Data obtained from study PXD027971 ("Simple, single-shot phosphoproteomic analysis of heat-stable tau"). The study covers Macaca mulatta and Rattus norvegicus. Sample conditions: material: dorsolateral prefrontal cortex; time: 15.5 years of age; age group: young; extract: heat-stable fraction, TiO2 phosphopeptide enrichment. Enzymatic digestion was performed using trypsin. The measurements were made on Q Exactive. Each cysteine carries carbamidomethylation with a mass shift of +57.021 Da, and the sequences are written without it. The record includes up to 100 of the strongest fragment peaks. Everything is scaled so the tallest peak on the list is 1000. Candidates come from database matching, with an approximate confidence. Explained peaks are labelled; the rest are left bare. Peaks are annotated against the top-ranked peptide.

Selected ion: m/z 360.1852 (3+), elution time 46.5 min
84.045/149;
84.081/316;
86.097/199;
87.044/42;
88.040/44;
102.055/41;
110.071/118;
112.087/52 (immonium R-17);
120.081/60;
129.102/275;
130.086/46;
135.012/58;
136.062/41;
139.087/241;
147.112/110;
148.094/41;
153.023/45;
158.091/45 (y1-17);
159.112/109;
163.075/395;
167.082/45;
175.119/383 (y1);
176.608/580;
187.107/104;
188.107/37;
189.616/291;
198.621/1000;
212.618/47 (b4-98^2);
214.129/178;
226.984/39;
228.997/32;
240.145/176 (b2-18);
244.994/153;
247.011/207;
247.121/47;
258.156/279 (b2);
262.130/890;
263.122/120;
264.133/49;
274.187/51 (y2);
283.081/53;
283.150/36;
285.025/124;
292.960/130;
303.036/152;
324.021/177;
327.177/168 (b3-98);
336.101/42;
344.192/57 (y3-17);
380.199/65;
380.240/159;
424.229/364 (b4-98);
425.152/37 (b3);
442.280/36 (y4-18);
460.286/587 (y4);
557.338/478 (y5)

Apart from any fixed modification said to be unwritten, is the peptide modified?
Yes. Modification list: phosphorylation on S3.

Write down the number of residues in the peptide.
The peptide has 9 residues.

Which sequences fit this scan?
* RTS(ph)PPVSVR | probable, 95%

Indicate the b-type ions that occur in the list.
b2 and b3.

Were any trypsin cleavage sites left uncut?
Missed cleavages: 1; C-terminal to R1.

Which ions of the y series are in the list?
y1, y2, y4 and y5.

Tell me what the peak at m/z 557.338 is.
m/z 557.338 = y5; the last 5 residues (PVSVR), charge 1+.